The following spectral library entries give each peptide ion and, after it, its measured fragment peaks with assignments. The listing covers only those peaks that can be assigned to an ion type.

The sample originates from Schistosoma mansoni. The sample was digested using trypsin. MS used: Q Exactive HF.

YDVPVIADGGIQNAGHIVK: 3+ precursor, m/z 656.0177
136.073 : 430 Imm-Y
147.112 : 165 y1
246.181 : 58 y2
251.102 : 298 a2
279.097 : 999 b2
300.154 : 53 int. IAD
308.171 : 75 int. GHI
310.212 : 202 int. PVI
359.263 : 59 y3
381.248 : 59 int. PVIA
553.345 : 103 y5
624.384 : 80 y6
738.425 : 192 y7
849.450 : 171 y8-17
866.485 : 201 y8
1036.578 : 67 y10
1093.609 : 602 y11
1208.630 : 243 y12
1279.674 : 607 y13
1392.752 : 356 y14
P(correct): 0.99

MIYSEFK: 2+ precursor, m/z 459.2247
84.045 : 17 Imm-E-18
84.081 : 92 Imm-K-17
86.097 : 427 Imm-L/I
102.055 : 39 Imm-E
104.053 : 492 Imm-M
120.081 : 89 Imm-F
129.102 : 167 y1-18
130.086 : 64 y1-17
136.075 : 164 Imm-Y
147.112 : 145 y1
217.082 : 33 int. SE
217.136 : 999 a2
223.107 : 15 int. YS-28
233.092 : 60 int. YS-18
245.131 : 70 b2
251.102 : 43 int. YS
276.170 : 56 y2-18
277.118 : 16 int. EF
277.154 : 36 y2-17
294.181 : 358 y2
362.133 : 157 int. YSE-18
364.150 : 32 int. SEF
380.144 : 112 int. YSE
405.211 : 102 y3-18
423.224 : 43 y3
492.246 : 19 y4-18
510.255 : 209 y4
527.213 : 35 int. YSEF
655.308 : 56 y5-18
673.318 : 596 y5
786.404 : 98 y6
P(correct): 0.99

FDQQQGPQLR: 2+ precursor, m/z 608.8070
84.044 : 227 Imm-Q-17
86.097 : 773 Imm-L/I
101.071 : 313 Imm-Q
112.087 : 53 Imm-R-17
120.081 : 419 Imm-F
158.092 : 61 y1-17
175.119 : 561 y1
235.107 : 44 a2
283.140 : 48 int. QGP
391.161 : 81 b3
513.312 : 122 y4
570.328 : 999 y5
681.370 : 119 y6-17
698.391 : 276 y6
809.421 : 126 y7-17
826.451 : 158 y7
P(correct): 0.99

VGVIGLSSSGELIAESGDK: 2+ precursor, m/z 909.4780
147.112 : 88 y1
256.164 : 440 b3
270.180 : 54 int. GVI
327.204 : 70 int. GVIG
406.193 : 257 y4
426.271 : 76 b5
535.235 : 187 y5
606.270 : 544 y6
719.358 : 139 y7
832.439 : 114 y8
961.472 : 87 y9
1105.536 : 297 y11
1192.563 : 324 y12
1279.595 : 999 y13
1392.695 : 285 y14
1449.708 : 928 y15
P(correct): 0.99